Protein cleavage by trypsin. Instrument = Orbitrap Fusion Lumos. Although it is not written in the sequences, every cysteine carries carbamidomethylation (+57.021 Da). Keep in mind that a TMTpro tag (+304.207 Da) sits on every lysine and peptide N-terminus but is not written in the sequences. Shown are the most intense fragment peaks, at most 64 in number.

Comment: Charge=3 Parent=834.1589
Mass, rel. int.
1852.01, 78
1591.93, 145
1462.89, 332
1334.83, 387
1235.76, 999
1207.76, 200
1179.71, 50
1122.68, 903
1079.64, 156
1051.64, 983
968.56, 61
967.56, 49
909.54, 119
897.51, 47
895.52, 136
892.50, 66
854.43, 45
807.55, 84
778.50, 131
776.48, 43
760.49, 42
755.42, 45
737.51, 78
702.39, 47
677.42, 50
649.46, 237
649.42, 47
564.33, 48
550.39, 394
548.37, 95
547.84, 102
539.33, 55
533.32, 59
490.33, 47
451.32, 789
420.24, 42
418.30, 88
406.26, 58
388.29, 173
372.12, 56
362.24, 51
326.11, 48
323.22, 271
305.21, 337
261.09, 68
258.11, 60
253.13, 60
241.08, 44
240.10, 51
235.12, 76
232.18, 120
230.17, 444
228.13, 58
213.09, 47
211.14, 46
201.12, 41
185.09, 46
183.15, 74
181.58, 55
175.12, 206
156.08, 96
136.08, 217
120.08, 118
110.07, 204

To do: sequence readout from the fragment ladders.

The precursor has m/z 834.1589 and charge 3+, which gives a neutral mass of 2499.455 Da.

y ladder, read from the C-terminal end, beginning with water plus a proton (19.018):
y1 451.32: +432.30 = K(+304.21)
y2 550.39: +99.07 = V
y3 649.46: +99.07 = V
y4 778.50: +129.04 = E
y5 909.54: +131.04 = M
What remains between the final y ion and the whole peptide (MH+)? 1590.92 = a gap (residues unknown)

b ions in order from the N-terminus, measured from a proton (1.007):
b1 737.51: +736.50 = K(+304.21) with the terminal +304.21
b 1051.64: +314.13 = a gap consistent with Q + W
b 1122.68: +71.04 = A
b 1235.76: +113.08 = L/I
b 1334.83: +99.07 = V
b 1462.89: +128.06 = Q
b 1591.93: +129.04 = E
b 1852.01: +260.08 = a gap consistent with E + M
Taking water and the last b ion from MH+ leaves 630.44 = a gap (residues unknown)

So far the sequence reads K<gap 314.13>ALVQEMEVVK, with masses in place of the unread parts. Leu and Ile weigh the same, so both are written L.

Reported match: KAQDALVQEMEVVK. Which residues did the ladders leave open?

- AQD: calculated 314.123, observed 314.13
The peptide's calculated mass is 2499.455 Da.

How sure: firm, 99%
Peak assignments: y1 at 451.32, y2 at 550.39, y3 at 649.46, y4 at 778.50, y5 at 909.54, b1 at 737.51, b4 at 1051.64, b5 at 1122.68, b6 at 1235.76, b7 at 1334.83, b8 at 1462.89, b9 at 1591.93, b11 at 1852.01, y4-H2O at 760.49, y5-NH3 at 892.50, a6 at 1207.76, int. VQ at 228.13, int. QE-H2O at 240.10, int. QE at 258.11, int. EM at 261.09, cleaved tag at 305.21